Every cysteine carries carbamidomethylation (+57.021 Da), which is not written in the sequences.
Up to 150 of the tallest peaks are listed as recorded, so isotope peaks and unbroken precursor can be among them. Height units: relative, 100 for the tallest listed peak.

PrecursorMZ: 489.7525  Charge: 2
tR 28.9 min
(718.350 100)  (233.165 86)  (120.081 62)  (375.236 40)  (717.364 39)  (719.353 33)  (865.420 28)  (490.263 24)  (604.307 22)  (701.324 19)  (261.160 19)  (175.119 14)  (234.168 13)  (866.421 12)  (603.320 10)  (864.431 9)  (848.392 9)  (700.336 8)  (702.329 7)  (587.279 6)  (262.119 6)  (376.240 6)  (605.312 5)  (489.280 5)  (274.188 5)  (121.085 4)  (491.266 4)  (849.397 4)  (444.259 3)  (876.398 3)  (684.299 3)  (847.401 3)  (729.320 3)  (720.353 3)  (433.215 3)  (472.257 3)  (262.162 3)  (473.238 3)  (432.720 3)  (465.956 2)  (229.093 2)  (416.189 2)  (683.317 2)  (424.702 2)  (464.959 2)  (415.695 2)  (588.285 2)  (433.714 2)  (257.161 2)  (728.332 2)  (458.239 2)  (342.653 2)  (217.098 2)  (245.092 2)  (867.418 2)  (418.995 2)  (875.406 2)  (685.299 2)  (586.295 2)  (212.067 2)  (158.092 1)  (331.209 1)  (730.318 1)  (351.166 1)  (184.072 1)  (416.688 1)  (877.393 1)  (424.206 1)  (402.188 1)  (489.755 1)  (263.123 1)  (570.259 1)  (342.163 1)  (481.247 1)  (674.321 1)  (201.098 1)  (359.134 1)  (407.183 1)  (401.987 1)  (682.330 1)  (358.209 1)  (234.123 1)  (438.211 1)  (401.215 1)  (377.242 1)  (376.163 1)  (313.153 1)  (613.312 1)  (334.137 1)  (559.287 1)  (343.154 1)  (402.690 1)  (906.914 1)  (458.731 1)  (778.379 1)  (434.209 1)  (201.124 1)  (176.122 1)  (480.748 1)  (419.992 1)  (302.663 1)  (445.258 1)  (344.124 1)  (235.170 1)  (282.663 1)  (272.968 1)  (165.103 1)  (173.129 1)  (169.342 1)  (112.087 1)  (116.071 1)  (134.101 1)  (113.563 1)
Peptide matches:
1. LFNNN[Deamidated]TVR (0.98)
PTMs: deamidation on N5
Chemical formula: C42H67N13O14
Mass error: -2.7 ppm
Matched intensity: 78%
Bonds covered: 6 of 7
Source protein: Dual specificity protein phosphatase 21 (DUSP21, Q9H596)
Location: 160-167
Species: Homo sapiens
Measured neutral mass: 977.490 Da
Fragment annotation: y6 (718.35), a2 (233.17), F immonium (120.08), y3 (375.24), y6 M+1 (719.35), y7 (865.42), y5 (604.31), y6-NH3 (701.32), b2 (261.16), y1 (175.12), a2 M+1 (234.17), y7 M+1 (866.42), y7-NH3 (848.39), y6-H2O (700.34), y6-NH3 M+1 (702.33), y5-NH3 (587.28), internal-FN (262.12), y3 M+1 (376.24), y5 M+1 (605.31), y2 (274.19), F immonium M+1 (121.09), y7-NH3 M+1 (849.40), y7-H2O (847.40), y6 M+2 (720.35), y7++ (433.22), y4-H2O (472.26), b2 M+1 (262.16), y4-NH3 (473.24), internal-NN (229.09), y7-NH3++ (424.70), y5-NH3 M+1 (588.29), y7++ M+1 (433.71), y2-NH3 (257.16), y7 M+2 (867.42), y5-H2O (586.30), y1-NH3 (158.09), y6-NH3++ (351.17), y7-H2O++ (424.21), precursor++ (489.76), internal-FN M+1 (263.12), precursor-NH3++ (481.25), internal-NN-CO (201.10), y3-NH3 (358.21), internal-FN-CO (234.12), y3 M+2 (377.24), internal-FNN (376.16), internal-TV (201.12), y1 M+1 (176.12), precursor-H2O++ (480.75), internal-NNN[Deamidated] (344.12), a2 M+2 (235.17), internal-TV-CO (173.13), R-NH3 immonium (112.09)

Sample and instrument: Sample from Homo sapiens. The peptides come from proteins digested with trypsin. Fragmentation was done with HCD.